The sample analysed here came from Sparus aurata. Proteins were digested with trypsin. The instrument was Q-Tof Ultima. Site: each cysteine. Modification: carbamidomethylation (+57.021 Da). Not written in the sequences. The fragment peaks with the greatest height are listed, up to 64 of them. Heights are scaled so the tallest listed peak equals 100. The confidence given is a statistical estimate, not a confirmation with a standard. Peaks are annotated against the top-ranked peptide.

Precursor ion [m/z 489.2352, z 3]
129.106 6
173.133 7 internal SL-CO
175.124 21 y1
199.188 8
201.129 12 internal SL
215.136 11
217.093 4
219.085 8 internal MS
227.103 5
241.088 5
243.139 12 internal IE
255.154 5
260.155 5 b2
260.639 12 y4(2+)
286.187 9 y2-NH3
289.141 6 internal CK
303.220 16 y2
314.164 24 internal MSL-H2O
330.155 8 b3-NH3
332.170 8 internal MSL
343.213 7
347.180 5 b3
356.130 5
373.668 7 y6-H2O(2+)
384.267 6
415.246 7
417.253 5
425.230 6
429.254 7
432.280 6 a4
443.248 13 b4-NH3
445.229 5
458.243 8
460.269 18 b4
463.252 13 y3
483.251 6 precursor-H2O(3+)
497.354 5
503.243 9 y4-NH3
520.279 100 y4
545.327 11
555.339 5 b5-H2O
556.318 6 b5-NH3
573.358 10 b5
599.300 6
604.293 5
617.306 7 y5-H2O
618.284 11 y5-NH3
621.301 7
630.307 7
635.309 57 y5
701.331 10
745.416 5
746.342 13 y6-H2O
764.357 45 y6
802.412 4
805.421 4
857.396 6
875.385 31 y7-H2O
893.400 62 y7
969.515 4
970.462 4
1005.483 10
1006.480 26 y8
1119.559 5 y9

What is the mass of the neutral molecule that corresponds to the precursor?
Multiplying (m/z − 1.00728) by 3 gives a neutral mass of 1464.684 Da.

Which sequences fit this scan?
KMSLIEEDGCKR
Reliability: almost certain, 99%

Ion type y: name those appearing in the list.
y1, y2, y3, y4, y5, y6, y7, y8 and y9.